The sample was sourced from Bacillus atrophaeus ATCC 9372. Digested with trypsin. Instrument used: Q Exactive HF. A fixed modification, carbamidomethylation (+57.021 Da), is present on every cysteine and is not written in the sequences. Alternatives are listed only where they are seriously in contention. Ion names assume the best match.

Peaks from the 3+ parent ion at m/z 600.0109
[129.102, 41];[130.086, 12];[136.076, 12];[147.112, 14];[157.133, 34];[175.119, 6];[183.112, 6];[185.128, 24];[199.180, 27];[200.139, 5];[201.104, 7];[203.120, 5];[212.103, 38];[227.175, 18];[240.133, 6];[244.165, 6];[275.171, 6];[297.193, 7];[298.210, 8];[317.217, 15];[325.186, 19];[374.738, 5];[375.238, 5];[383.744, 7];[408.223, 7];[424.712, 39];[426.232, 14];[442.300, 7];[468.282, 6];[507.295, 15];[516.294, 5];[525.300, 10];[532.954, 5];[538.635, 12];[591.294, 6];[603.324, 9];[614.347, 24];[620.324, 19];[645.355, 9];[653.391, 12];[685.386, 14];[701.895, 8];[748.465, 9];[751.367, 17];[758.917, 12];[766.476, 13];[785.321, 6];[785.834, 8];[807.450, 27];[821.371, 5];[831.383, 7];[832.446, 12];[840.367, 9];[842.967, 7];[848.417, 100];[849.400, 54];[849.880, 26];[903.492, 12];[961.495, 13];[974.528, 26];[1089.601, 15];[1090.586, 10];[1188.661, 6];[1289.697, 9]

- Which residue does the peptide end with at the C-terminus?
  Lysine, written K.

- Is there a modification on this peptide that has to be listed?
  No, nothing to report.

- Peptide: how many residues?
  17 residues in total.

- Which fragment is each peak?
  - y1 +K, 147.112
- y3 +GL, 317.217
- y6 +TSD, 620.324
- y7 +M, 751.367
- y8 +P, 848.417
- y8++, 424.712
- y9 +I, 961.495
- y10 +K, 1089.601
- y11 +V, 1188.661
- y12 +T, 1289.697
- y12++, 645.355
- y13++ +I, 701.895
- y14++ +N, 758.917
- y15++ +P, 807.450
- y15+++, 538.635
- y16++ +A, 842.967
- b2 +IA, 185.128
- y1-H2O, 129.102
- y1-NH3, 130.086
- y8-NH3, 831.383
- a2, 157.133
- int(PN), 212.103
- int(PNI), 325.186
- int(PNIT), 426.232
- int(ITVK), 442.300
- int(PNITV), 525.300

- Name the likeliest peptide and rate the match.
  IAPNITVKIPMTSDGLK, probability 99%